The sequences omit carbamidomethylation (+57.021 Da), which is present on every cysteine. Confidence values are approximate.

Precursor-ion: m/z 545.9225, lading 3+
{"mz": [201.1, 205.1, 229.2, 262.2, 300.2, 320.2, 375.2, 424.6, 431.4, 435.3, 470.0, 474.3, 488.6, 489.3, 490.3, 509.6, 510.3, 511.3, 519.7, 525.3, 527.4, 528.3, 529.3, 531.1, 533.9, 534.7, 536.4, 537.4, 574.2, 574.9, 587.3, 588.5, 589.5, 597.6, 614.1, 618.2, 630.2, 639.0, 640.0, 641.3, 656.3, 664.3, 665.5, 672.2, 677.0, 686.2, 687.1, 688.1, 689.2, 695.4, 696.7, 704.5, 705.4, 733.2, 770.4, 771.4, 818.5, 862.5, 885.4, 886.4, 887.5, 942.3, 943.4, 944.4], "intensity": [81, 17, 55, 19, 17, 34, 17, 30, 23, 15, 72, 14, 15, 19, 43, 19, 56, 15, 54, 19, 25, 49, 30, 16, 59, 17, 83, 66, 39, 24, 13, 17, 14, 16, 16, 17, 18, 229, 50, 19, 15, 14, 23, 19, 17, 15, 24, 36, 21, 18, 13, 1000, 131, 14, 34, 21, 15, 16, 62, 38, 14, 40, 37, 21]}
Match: DIMEEAVDDKLDSR
Confidence: 99%
Elemental formula: C66H110N18O28S; Theoretical neutral mass: 1634.7458 Da; Mass error: -0.1 ppm; Cleavages seen: 4 of 13; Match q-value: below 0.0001; Measured neutral mass: 1634.746 Da; Order not fixed by the main ion series: D1-I2, E4-V7, D8-K10, L11-R14
Matched peaks: 704.5 y12++, 639.0 y11++, 201.1 a2, 885.4 b8-H2O, 229.2 b2, 490.3 y4, 886.4 b8-H2O iso1, 770.4 b7-H2O, 424.6 y7++, 771.4 b7-H2O iso1

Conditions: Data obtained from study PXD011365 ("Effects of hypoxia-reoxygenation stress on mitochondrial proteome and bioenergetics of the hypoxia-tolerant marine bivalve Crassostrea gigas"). The sample was obtained from Magallana gigas. Sample details: material: gill mitochondria; extract: phosphoprotein-enriched mitochondrial proteins. Cleavage enzyme: trypsin. Fragment masses are of low resolution, good to about 0.5 m/z.